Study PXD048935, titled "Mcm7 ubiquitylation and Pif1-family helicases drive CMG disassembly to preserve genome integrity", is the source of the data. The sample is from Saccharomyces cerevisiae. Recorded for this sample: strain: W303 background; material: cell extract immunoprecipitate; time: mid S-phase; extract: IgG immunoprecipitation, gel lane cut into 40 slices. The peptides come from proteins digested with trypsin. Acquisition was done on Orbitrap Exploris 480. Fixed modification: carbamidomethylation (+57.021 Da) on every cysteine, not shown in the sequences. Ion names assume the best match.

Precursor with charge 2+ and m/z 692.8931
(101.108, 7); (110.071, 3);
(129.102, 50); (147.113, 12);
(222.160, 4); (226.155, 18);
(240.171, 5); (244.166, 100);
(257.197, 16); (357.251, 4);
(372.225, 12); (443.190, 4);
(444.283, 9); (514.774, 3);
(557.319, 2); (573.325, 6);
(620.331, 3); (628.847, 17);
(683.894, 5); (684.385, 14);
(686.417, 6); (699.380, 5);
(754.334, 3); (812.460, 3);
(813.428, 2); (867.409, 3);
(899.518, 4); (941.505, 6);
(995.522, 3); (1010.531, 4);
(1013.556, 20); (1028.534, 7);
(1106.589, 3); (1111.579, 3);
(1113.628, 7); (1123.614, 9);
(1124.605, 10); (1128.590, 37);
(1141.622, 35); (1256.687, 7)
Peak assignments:
- y2, 244.166
- y1-H2O, 129.102
- y10, 1128.590
- b10, 1141.622
- y9, 1013.556
- y2-H2O, 226.155
- y11²⁺, 628.847
- b2, 257.197
- prec-NH3²⁺, 684.385
- b3, 372.225
- y1, 147.113
- b10-NH3, 1124.605
- b10-H2O, 1123.614
- y4, 444.283
- b9, 1028.534
- a10, 1113.628
- y11, 1256.687
- a1, 101.108
- y5, 573.325
- b8, 941.505
- prec-H2O²⁺, 683.894
- b2-NH3, 240.171
- b6, 699.380
- y3, 357.251
- internal N(+0.98)NNV, 443.190
- y8, 899.518
- b9-H2O, 1010.531
- y11-NH3²⁺, 620.331
- b7, 812.460
- b9²⁺, 514.774
Sequences that fit: {"KKN(+0.98)NNVLESLPK": 0.99}
Mods: deamidation on N3 | Formula: C60H105N17O20 | Backbone bonds with an ion: 10 of 11 | Protein: Protein DIA2 (DIA2, Q08496) | Residues: 183-194 | Taxon: Saccharomyces cerevisiae | Residues whose order the peaks leave open: N5-V6